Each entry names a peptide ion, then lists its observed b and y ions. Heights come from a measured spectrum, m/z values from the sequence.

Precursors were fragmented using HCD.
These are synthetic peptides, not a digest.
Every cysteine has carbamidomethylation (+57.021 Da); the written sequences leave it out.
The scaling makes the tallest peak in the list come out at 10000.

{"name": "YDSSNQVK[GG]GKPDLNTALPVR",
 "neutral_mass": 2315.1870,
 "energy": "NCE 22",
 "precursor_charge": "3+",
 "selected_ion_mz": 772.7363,
 "peakList": [[175.119,1924,"y1"],[279.098,4490,"b2"],[371.240,1924,"y3"],[548.311,9618,"y10^2+"],[555.361,1796,"y5"],[611.297,6155,"b10^2+"],[640.870,9493,"y12^2+"],[717.336,2949,"b12^2+"],[761.939,8466,"y13^2+"],[773.878,5000,"b13^2+"],[794.332,2052,"b7"],[875.502,2949,"y15^2+"],[881.424,2821,"b15^2+"],[932.524,2564,"y16^2+"],[976.040,3334,"y17^2+"],[1019.556,9361,"y18^2+"],[1036.469,6155,"b8"],[1077.069,2949,"y19^2+"],[1095.616,10000,"y10"]]}

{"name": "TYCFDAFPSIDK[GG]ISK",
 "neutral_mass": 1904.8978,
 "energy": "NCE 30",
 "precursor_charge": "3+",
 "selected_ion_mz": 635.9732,
 "peakList": [[147.113,500,"y1"],[234.145,1000,"y2"],[265.118,1400,"b2"],[347.229,400,"y3"],[409.243,100,"y6^2+"],[425.149,700,"b3"],[501.285,9902,"y8^2+"],[572.217,100,"b4"],[574.819,700,"y9^2+"],[589.367,1100,"y4"],[687.244,700,"b5"],[704.394,2600,"y5"],[741.385,100,"y12^2+"],[758.281,1300,"b6"],[817.478,1899,"y6"],[821.401,500,"y13^2+"],[904.510,3301,"y7"],[905.350,500,"b7"],[1001.563,10000,"y8"],[1148.631,800,"y9"],[1219.668,300,"y10"],[1334.695,300,"y11"]]}

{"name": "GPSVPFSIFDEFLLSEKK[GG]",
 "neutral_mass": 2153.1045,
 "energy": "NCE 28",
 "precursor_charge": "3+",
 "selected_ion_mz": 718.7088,
 "peakList": [[155.081,600,"b2"],[242.114,1300,"b3"],[261.156,700,"y1"],[341.182,1400,"b4"],[359.708,400,"y5^2+"],[389.251,600,"y2"],[416.250,200,"y6^2+"],[489.785,200,"y7^2+"],[518.293,700,"y3"],[585.303,200,"b6"],[605.325,4700,"y4"],[685.354,200,"y10^2+"],[718.409,7202,"y5"],[785.419,500,"b8"],[831.493,1600,"y6"],[858.946,300,"y13^2+"],[907.472,10000,"y14^2+"],[932.488,100,"b9"],[957.006,500,"y15^2+"],[978.562,700,"y7"],[1000.522,400,"y16^2+"],[1047.515,200,"b10"],[1107.604,400,"y8"],[1176.557,1300,"b11"],[1222.631,600,"y9"],[1323.626,1300,"b12"],[1369.700,700,"y10"],[1436.710,300,"b13"],[1482.784,100,"y11"],[1569.816,200,"y12"]]}

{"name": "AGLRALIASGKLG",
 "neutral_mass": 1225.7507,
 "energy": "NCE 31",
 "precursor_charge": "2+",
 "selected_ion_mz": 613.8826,
 "peakList": [[189.123,1000,"y2"],[317.218,900,"y3"],[374.240,500,"y4"],[383.750,200,"b8^2+"],[398.251,300,"b4"],[461.272,600,"y5"],[469.288,200,"b5"],[519.825,1300,"b11^2+"],[532.309,500,"y6"],[576.367,10000,"b12^2+"],[582.372,1000,"b6"],[645.393,200,"y7"],[695.456,2500,"b7"],[766.493,3401,"b8"],[853.525,3201,"b9"],[910.547,5601,"b10"],[1038.642,1801,"b11"]]}

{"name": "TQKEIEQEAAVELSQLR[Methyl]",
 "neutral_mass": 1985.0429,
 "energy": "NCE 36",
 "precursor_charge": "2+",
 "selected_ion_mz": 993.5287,
 "peakList": [[189.135,3101,"y1"],[230.114,6401,"b2"],[302.219,1000,"y2"],[358.208,1600,"b3"],[430.277,400,"y3"],[487.251,8501,"b4"],[517.309,1801,"y4"],[600.335,2000,"b5"],[630.393,3201,"y5"],[729.378,1100,"b6"],[759.436,3899,"y6"],[858.504,3201,"y7"],[878.976,1500,"y15^2+"],[929.541,5298,"y8"],[1000.579,8198,"y9"],[1129.621,6802,"y10"],[1257.680,7598,"y11"],[1386.722,10000,"y12"],[1499.806,5400,"y13"],[1628.849,2900,"y14"],[1756.944,400,"y15"]]}

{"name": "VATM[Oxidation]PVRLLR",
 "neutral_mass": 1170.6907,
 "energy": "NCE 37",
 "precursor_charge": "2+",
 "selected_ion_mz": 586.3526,
 "peakList": [[171.113,5483,"b2"],[175.119,10000,"y1"],[272.160,2795,"b3"],[288.203,753,"y2"],[377.258,2473,"y6^2+"],[401.287,1075,"y3"],[501.300,645,"y8^2+"],[557.388,215,"y4"],[753.509,1827,"y6"],[997.586,430,"b9"]]}

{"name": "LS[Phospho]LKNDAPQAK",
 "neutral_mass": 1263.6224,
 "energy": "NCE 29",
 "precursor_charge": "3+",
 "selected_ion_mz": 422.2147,
 "peakList": [[147.113,1400,"y1"],[218.150,2100,"y2"],[222.134,1700,"y4^2+"],[281.090,300,"b2"],[315.166,600,"y6^2+"],[346.208,800,"y3"],[376.173,700,"b6^2+"],[436.235,1700,"y8^2+"],[443.261,10000,"y4"],[492.777,300,"y9^2+"],[514.298,2200,"y5"],[576.276,400,"y10^2+"],[629.325,1500,"y6"],[743.368,4399,"y7"],[871.463,500,"y8"]]}

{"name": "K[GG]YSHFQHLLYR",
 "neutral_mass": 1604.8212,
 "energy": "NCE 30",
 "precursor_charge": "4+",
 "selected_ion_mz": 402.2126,
 "peakList": [[136.074,2000,"Imm-Y"],[175.119,2800,"y1"],[282.679,600,"y4^2+"],[326.184,200,"y7^3+"],[338.182,4500,"y2"],[351.208,2000,"y5^2+"],[371.870,900,"y8^3+"],[400.881,900,"y9^3+"],[415.238,200,"y6^2+"],[451.266,10000,"y3"],[455.235,1801,"y10^3+"],[488.772,2200,"y7^2+"],[493.241,2700,"b3"],[557.301,3000,"y8^2+"],[564.350,5498,"y4"],[600.817,4299,"y9^2+"],[682.349,3601,"y10^2+"],[701.409,3799,"y5"],[829.468,1500,"y6"],[905.426,200,"b6"],[976.536,2000,"y7"]]}

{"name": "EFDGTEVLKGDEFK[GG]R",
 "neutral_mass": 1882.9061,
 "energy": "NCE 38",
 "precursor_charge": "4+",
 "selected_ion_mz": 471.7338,
 "peakList": [[175.119,3301,"y1"],[277.118,300,"b2"],[282.666,200,"y3^2+"],[402.559,100,"y9^3+"],[404.701,200,"y5^2+"],[417.257,2600,"y2"],[449.167,200,"b4"],[497.259,6299,"y7^2+"],[498.263,500,"y12^3+"],[553.801,2700,"y8^2+"],[564.325,2600,"y3"],[603.336,1600,"y9^2+"],[667.857,1300,"y10^2+"],[693.368,2700,"y4"],[718.381,500,"y11^2+"],[746.891,200,"y12^2+"],[808.395,4800,"y5"],[865.416,10000,"y6"],[993.511,3101,"y7"],[1106.595,900,"y8"],[1205.664,200,"y9"]]}

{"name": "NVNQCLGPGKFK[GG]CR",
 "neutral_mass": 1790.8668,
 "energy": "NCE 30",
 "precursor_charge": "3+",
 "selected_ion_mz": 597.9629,
 "peakList": [[175.119,300,"y1"],[214.119,1600,"b2"],[328.162,200,"b3"],[335.150,300,"y2"],[455.240,100,"y6^2+"],[456.220,100,"b4"],[503.766,1100,"y7^2+"],[532.277,2300,"y8^2+"],[577.287,600,"y3"],[588.819,1000,"y9^2+"],[668.834,2200,"y10^2+"],[724.356,2600,"y4"],[729.335,200,"b6"],[732.864,1500,"y11^2+"],[786.356,500,"b7"],[789.885,10000,"y12^2+"],[839.419,400,"y13^2+"],[852.451,300,"y5"],[909.472,300,"y6"],[1006.525,1100,"y7"],[1063.547,1500,"y8"],[1176.631,600,"y9"],[1336.661,300,"y10"]]}

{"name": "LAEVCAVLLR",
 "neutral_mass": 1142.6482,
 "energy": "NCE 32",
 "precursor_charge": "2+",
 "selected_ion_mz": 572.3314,
 "peakList": [[175.119,1100,"y1"],[185.128,5498,"b2"],[288.203,800,"y2"],[314.171,3899,"b3"],[366.215,800,"y6^2+"],[401.287,1899,"y3"],[413.239,400,"b4"],[415.749,400,"y7^2+"],[500.355,1899,"y4"],[571.393,3701,"y5"],[644.307,100,"b6"],[731.423,10000,"y6"],[830.492,5200,"y7"],[959.534,5298,"y8"],[1030.571,2500,"y9"]]}

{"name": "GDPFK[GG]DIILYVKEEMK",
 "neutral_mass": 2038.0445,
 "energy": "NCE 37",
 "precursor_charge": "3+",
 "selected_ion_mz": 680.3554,
 "peakList": [[147.113,5498,"y1"],[173.056,1899,"b2"],[278.153,3999,"y2"],[407.196,1400,"y3"],[463.736,2100,"y7^2+"],[520.278,3301,"y8^2+"],[536.238,4600,"y4"],[633.362,1400,"y10^2+"],[664.333,8398,"y5"],[763.402,8101,"y6"],[774.342,2000,"b6"],[885.479,1200,"y13^2+"],[887.426,1899,"b7"],[926.465,10000,"y7"],[1000.510,1700,"b8"],[1039.549,6899,"y8"],[1152.633,1300,"y9"],[1380.744,1200,"y11"]]}

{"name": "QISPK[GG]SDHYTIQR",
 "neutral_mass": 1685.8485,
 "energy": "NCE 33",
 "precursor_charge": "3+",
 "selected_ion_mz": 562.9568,
 "peakList": [[175.119,1400,"y1"],[242.150,800,"b2"],[303.178,800,"y2"],[329.182,200,"b3"],[340.690,100,"y5^2+"],[409.219,1600,"y6^2+"],[416.262,1300,"y3"],[466.733,200,"y7^2+"],[510.249,1400,"y8^2+"],[517.309,4900,"y4"],[631.318,3000,"y9^2+"],[636.304,200,"b10^2+"],[679.844,10000,"y10^2+"],[723.360,9302,"y11^2+"],[779.902,300,"y12^2+"],[817.432,1899,"y6"],[932.458,800,"y7"],[1019.490,2400,"y8"],[1261.628,400,"y9"],[1271.601,100,"b10"]]}